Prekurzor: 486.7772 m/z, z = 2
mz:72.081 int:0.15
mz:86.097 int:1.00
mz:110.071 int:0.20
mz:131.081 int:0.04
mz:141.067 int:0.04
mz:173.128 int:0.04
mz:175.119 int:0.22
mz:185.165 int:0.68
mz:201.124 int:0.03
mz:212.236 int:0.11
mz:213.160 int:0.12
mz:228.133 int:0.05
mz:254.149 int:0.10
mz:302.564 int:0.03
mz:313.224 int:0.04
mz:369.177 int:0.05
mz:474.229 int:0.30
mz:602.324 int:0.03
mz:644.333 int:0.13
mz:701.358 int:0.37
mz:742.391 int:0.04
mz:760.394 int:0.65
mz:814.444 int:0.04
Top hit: LVGTDALQR, high
Mods: none
Intensity explained: 65%
Measured neutral mass: 971.540 Da
Order not fixed by the main ion series: L1-V2, G3-T4, D5-Q8
Fragment assignments: y1 +R 175.119, y5 602.324, y7 +GT 760.394, b2 +LV 213.160, y7-H2O 742.391, a2 185.165, immonium V 72.081, immonium L/I 86.097

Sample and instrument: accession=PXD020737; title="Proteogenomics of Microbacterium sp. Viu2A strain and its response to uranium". Organism(s): Microbacterium sp. Conditions of this sample: strain: Viu2A. Proteins were proteolysed with trypsin. Recorded on Q Exactive HF.